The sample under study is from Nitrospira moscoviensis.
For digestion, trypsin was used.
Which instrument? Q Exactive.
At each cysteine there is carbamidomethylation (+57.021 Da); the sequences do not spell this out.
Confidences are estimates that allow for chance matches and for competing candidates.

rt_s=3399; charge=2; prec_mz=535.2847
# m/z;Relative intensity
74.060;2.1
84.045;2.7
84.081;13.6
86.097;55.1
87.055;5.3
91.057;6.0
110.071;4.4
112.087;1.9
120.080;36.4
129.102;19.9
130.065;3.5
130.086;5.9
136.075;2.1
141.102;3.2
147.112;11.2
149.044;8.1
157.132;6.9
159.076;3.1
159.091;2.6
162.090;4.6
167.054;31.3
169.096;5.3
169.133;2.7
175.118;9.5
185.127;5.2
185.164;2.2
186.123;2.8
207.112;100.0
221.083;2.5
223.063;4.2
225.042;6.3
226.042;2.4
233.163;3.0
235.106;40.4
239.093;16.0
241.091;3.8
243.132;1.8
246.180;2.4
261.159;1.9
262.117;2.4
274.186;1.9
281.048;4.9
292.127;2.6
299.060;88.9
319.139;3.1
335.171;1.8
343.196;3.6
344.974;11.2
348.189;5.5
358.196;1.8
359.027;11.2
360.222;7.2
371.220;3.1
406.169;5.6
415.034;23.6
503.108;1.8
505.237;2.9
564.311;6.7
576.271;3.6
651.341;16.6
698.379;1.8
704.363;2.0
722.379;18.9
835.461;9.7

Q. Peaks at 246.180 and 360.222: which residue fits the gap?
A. The residue matching the gap of 114.042 is asparagine (N), residue mass 114.043.

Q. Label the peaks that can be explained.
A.
- y1 +K, 147.112
- y2 +V, 246.180
- y3 +N, 360.222
- y5 +GF, 564.311
- y6 +S, 651.341
- y7 +A, 722.379
- y8 +L, 835.461
- b2 +SF, 235.106
- b3 +L, 348.189
- y1-H2O, 129.102
- y1-NH3, 130.086
- y3-NH3, 343.196
- y7-H2O, 704.363
- a2, 207.112
- int. LA-CO, 157.132
- int. AS, 159.076
- int. LA, 185.127
- int. FL-CO, 233.163
- int. FL, 261.159
- int. FN, 262.117
- int. SGF, 292.127
- int. GFN, 319.139
- int. SGFN, 406.169
- K-NH3 immonium, 84.081
- L/I immonium, 86.097
- N immonium, 87.055
- F immonium, 120.080

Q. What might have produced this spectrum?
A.
1. SFLASGFNVK (99%)

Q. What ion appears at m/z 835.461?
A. m/z 835.461 = y8; the last 8 residues (LASGFNVK), charge 1+.

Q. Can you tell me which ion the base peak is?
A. Assignment for m/z 207.112: a2, i.e. the first 2 residues (SF), charge 1+, minus CO.

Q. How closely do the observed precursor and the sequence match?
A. The calculated value is m/z 535.2875, and the resulting error is -5.2 ppm.

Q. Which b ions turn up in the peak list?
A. b2 and b3.